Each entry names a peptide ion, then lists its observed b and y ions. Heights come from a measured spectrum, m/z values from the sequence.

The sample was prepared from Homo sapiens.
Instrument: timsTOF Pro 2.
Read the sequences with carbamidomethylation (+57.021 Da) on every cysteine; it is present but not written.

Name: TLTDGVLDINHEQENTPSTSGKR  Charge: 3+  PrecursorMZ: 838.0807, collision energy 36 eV
(316.19) 54 [b3]
(431.21) 29 [b4]
(488.24) 25 [b5]
(548.32) 12 [y5]
(587.30) 52 [b6]
(700.39) 87 [b7]
(732.40) 33 [y7]
(735.85) 38 [y13^2]
(840.40) 80 [b15^2]
(890.92) 100 [b16^2]
(906.93) 93 [y16^2]
(939.45) 44 [b17^2]
(947.49) 26 [y9]
(963.47) 95 [y17^2]
(1013.00) 54 [y18^2]
(1041.51) 58 [y19^2]
(1076.53) 13 [y10]
(1099.03) 71 [y20^2]
(1149.55) 57 [y21^2]
(1470.69) 27 [y13]

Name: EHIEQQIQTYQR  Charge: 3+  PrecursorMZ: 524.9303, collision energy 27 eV
(267.11) 83 [b2]
(303.18) 76 [y2]
(380.19) 55 [b3]
(466.24) 55 [y3]
(509.24) 100 [b4]
(567.29) 64 [y4]
(637.29) 49 [b5]
(695.35) 33 [y5]
(765.35) 81 [b6]
(808.43) 32 [y6]
(878.44) 60 [b7]
(1006.50) 96 [b8]

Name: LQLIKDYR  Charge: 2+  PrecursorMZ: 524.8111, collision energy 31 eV
(242.15) 16 [b2]
(338.18) 100 [y2]
(355.23) 35 [b3]
(453.21) 12 [y3]
(468.32) 5 [b4]
(581.30) 29 [y4]
(694.39) 37 [y5]
(711.44) 17 [b6]
(807.47) 38 [y6]
(874.50) 6 [b7]
(935.53) 15 [y7]

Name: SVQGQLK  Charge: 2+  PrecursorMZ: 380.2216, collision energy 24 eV
(260.20) 18 [y2]
(315.17) 16 [b3]
(372.19) 15 [b4]
(388.26) 12 [y3]
(445.28) 45 [y4]
(573.34) 100 [y5]
(613.33) 13 [b6]
(672.40) 17 [y6]